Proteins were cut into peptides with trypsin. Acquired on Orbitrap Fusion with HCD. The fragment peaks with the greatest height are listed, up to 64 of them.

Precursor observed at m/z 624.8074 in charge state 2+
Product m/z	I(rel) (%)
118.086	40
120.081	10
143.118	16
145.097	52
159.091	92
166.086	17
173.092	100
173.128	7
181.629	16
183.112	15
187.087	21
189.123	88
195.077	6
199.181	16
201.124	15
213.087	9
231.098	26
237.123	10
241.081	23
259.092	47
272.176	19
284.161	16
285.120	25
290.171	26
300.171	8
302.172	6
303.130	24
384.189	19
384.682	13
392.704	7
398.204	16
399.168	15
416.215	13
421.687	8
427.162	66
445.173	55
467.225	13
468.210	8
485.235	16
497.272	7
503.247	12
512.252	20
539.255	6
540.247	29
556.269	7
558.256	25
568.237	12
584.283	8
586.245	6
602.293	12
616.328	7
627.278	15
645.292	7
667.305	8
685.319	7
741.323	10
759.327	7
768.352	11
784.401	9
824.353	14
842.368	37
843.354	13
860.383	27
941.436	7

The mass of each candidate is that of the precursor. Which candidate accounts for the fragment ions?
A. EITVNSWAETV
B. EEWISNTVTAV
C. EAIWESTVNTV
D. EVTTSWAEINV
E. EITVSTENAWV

Option B. Matched b and y ion counts: 1 for A, 9 for B, 1 for C, 1 for D and 1 for E.

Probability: 99%
Peaks accounted for: 118.086 = y1+, 189.123 = y2+, 290.171 = y3+, 259.092 = b2+, 445.173 = b3+, 558.256 = b4+, 645.292 = b5+, 759.327 = b6+, 860.383 = b7+, 241.081 = b2-H2O+, 427.162 = b3-H2O+, 540.247 = b4-H2O+, 627.278 = b5-H2O+, 741.323 = b6-H2O+, 842.368 = b7-H2O+, 843.354 = b7-NH3+, 941.436 = b8-H2O+, 231.098 = a2+, 145.097 = TA-CO internal, 173.092 = TA internal, 173.128 = IS-CO internal, 183.112 = IS-H2O internal, 201.124 = IS internal, 272.176 = WI-CO internal, 284.161 = TVT-H2O internal, 285.120 = SNT-H2O internal, 300.171 = WI internal, 302.172 = TVT internal, 303.130 = SNT internal, 416.215 = ISNT internal, 159.091 = immonium W